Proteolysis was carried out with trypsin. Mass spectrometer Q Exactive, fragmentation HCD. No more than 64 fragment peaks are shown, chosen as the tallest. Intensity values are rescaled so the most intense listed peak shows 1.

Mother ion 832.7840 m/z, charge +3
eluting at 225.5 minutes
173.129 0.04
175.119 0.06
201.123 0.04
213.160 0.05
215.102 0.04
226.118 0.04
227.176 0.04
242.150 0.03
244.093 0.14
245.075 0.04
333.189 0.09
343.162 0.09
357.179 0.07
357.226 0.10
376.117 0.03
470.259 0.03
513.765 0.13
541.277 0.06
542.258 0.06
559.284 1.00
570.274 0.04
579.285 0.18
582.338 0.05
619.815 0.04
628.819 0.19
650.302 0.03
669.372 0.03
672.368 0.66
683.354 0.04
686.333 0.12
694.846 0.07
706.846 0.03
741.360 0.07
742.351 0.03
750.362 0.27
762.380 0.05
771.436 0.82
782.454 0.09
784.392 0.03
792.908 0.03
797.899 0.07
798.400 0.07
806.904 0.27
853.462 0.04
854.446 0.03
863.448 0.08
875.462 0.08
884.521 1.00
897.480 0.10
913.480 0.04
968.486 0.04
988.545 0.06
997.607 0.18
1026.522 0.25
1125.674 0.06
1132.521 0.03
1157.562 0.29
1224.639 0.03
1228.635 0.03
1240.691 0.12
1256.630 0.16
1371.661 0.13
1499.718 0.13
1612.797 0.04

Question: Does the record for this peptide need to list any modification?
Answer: Negative.

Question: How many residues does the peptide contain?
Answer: Residues: 22.

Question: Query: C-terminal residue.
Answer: Arginine (R)

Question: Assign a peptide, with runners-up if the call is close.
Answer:
  SIRPQSIDEMVDQILVLPEGTR: 0.90

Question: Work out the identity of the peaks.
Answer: 173.129 a2, 175.119 y1, 201.123 b2, 213.160 int. LV, 215.102 int. VD, 226.118 int. PQ, 227.176 int. IL, 242.150 int. QI, 244.093 int. DQ, 245.075 int. DE, 333.189 y3, 343.162 int. VDQ, 357.179 int. DQI, 357.226 b3, 376.117 int. DEM, 470.259 int. DQIL, 513.765 b9^2+, 541.277 y5-18, 542.258 y5-17, 559.284 y5, 570.274 b10-18^2+, 579.285 b10^2+, 582.338 b5, 619.815 b11-18^2+, 628.819 b11^2+, 669.372 b6, 672.368 y6, 686.333 b12^2+, 741.360 b13-18^2+, 750.362 b13^2+, 771.436 y7, 782.454 b7, 797.899 b14-18^2+, 798.400 b14-18^2+ 13C, 806.904 b14^2+, 854.446 b15-18^2+, 863.448 b15^2+, 884.521 y8, 897.480 b8, 997.607 y9, 1026.522 b9, 1125.674 y10, 1157.562 b10, 1228.635 a11, 1240.691 y11, 1256.630 b11, 1371.661 b12, 1499.718 b13, 1612.797 b14

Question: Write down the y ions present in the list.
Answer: y1, y3, y5, y6, y7, y8, y9, y10 and y11.

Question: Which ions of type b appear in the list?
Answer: b2, b3, b5, b6, b7, b8, b9, b10, b11, b12, b13, b14 and b15.

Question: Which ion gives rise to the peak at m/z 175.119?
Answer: m/z 175.119 corresponds to y1, i.e. the last residue (R), charge 1+.